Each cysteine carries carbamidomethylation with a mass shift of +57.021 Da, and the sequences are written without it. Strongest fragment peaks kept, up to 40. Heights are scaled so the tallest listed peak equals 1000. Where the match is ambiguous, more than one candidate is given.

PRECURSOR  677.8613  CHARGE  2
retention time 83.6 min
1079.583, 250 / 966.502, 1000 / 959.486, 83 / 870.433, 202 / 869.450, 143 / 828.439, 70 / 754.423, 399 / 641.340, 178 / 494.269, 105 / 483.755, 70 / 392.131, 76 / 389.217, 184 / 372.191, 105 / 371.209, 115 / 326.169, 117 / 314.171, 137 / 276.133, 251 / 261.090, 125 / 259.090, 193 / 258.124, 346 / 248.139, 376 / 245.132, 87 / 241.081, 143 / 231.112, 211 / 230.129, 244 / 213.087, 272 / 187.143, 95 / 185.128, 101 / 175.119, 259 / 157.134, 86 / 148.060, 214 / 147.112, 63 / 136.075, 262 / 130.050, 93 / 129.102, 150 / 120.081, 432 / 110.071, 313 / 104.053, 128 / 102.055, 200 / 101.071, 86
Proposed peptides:
#1 QFLPDLFFTAR: secure, 99%
PTMs: none
Theoretical neutral mass: 1353.7081 Da
Explained intensity: 59%
Bonds covered: 7 of 10
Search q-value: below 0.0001
Precursor neutral mass: 1353.708 Da
Order not shown by the fragments: Q1-F2, F8-A10
Annotation: 966.502 is y8+; 120.081 is Imm-F; 754.423 is y6+; 248.139 is a2+; 258.124 is b2-H2O+; 213.087 is int. PD; 175.119 is y1+; 276.133 is b2+; 1079.583 is y9+; 389.217 is b3+; 641.340 is y5+; 869.450 is y7+; 326.169 is int. LPD; 371.209 is b3-H2O+; 494.269 is y4+; 372.191 is b3-NH3+; 101.071 is a1+; 483.755 is y8++

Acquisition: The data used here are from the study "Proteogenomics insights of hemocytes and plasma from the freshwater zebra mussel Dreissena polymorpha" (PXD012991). Organism(s): Dreissena polymorpha. Protein cleavage by trypsin. Mass spectrometer: Q Exactive.